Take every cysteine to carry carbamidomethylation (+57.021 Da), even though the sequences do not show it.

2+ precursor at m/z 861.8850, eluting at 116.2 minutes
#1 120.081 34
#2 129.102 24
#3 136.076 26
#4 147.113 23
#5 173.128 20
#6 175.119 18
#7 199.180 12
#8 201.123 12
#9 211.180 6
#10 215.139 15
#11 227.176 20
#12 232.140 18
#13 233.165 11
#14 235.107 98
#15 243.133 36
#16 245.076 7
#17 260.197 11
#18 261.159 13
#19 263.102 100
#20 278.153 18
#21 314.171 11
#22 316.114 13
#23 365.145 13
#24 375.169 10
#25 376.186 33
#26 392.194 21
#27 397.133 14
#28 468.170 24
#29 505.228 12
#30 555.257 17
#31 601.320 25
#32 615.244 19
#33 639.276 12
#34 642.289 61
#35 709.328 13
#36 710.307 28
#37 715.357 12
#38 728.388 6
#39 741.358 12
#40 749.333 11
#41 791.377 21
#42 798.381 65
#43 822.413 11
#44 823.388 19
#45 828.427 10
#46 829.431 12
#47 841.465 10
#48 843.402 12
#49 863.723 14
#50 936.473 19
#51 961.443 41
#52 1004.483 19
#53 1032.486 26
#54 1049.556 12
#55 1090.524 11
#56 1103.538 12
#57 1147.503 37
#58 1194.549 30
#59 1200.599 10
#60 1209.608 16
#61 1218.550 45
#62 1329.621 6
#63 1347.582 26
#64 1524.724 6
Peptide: DFLEADAYGVSYNMK
Conf.: 0.99
Modifications: none
Calculated monoisotopic mass: 1721.7607 Da
Mass error: -3.0 ppm
Explained intensity: 61%
Taxon: Homo sapiens
Order taken from the database: D1-F2
Matched peaks:
#1 120.081 34 [immonium F]
#2 129.102 24 [y1-H2O]
#3 136.076 26 [immonium Y]
#4 147.113 23 [y1]
#5 173.128 20 [?]
#6 175.119 18 [?]
#7 199.180 12 [?]
#8 201.123 12 [?]
#9 211.180 6 [?]
#10 215.139 15 [int LE-CO]
#11 227.176 20 [?]
#12 232.140 18 [?]
#13 233.165 11 [int FL-CO]
#14 235.107 98 [a2]
#15 243.133 36 [int LE]
#16 245.076 7 [?]
#17 260.197 11 [?]
#18 261.159 13 [int FL]
#19 263.102 100 [b2]
#20 278.153 18 [y2]
#21 314.171 11 [int LEA]
#22 316.114 13 [int EAD]
#23 365.145 13 [int SYN]
#24 375.169 10 [y3-NH3]
#25 376.186 33 [b3]
#26 392.194 21 [y3]
#27 397.133 14 [?]
#28 468.170 24 [?]
#29 505.228 12 [b4]
#30 555.257 17 [y4]
#31 601.320 25 [?]
#32 615.244 19 [?]
#33 639.276 12 [?]
#34 642.289 61 [y5]
#35 709.328 13 [?]
#36 710.307 28 [?]
#37 715.357 12 [?]
#38 728.388 6 [?]
#39 741.358 12 [y6]
#40 749.333 11 [?]
#41 791.377 21 [?]
#42 798.381 65 [y7]
#43 822.413 11 [?]
#44 823.388 19 [?]
#45 828.427 10 [?]
#46 829.431 12 [?]
#47 841.465 10 [?]
#48 843.402 12 [?]
#49 863.723 14 [?]
#50 936.473 19 [?]
#51 961.443 41 [y8]
#52 1004.483 19 [?]
#53 1032.486 26 [y9]
#54 1049.556 12 [?]
#55 1090.524 11 [?]
#56 1103.538 12 [?]
#57 1147.503 37 [y10]
#58 1194.549 30 [?]
#59 1200.599 10 [?]
#60 1209.608 16 [?]
#61 1218.550 45 [y11]
#62 1329.621 6 [?]
#63 1347.582 26 [y12]
#64 1524.724 6 [?]

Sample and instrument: Biological source: Homo sapiens. Peptides were produced with trypsin as the protease. The peptide ions were fragmented by HCD.